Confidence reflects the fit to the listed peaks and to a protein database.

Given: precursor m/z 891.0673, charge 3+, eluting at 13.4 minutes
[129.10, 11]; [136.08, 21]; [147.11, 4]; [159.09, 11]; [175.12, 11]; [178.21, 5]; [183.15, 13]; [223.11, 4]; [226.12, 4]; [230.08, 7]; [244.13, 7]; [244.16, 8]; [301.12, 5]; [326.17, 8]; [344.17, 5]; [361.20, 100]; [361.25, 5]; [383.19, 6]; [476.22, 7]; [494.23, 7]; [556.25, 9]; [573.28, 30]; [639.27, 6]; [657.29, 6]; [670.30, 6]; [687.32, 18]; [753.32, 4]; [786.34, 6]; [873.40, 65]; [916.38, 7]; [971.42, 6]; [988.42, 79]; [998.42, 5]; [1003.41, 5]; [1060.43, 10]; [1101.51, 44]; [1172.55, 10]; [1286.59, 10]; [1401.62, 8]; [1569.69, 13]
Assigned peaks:
175.12 → y1
361.20 → y2
476.22 → y3
573.28 → y4
687.32 → y5
344.17 → y5++
873.40 → y6
988.42 → y7
1101.51 → y8
1172.55 → y9
1286.59 → y10
1401.62 → y11
494.23 → b4
657.29 → b5
916.38 → b7
1003.41 → b8
1060.43 → b9
556.25 → y4-NH3
670.30 → y5-NH3
639.27 → b5-H2O
223.11 → a2
230.08 → internal DN
244.13 → internal DK
301.12 → internal DNA
326.17 → internal PID
383.19 → internal GPID
136.08 → immonium Y
159.09 → immonium W
Assignment: YSDKYQMSGPIDNAIDWNPDWR (0.99)
Mods: none; Theoretical neutral mass: 2670.1809 Da; Precursor mass error: -0.3 ppm; Share of listed intensity explained: 86%; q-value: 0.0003; Observed mass: 2670.180 Da; Order not shown by the fragments: Y1-K4, Q6-M7, P10-I11

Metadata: Enzymatic digestion was performed using trypsin. The instrument used was Orbitrap Fusion Lumos.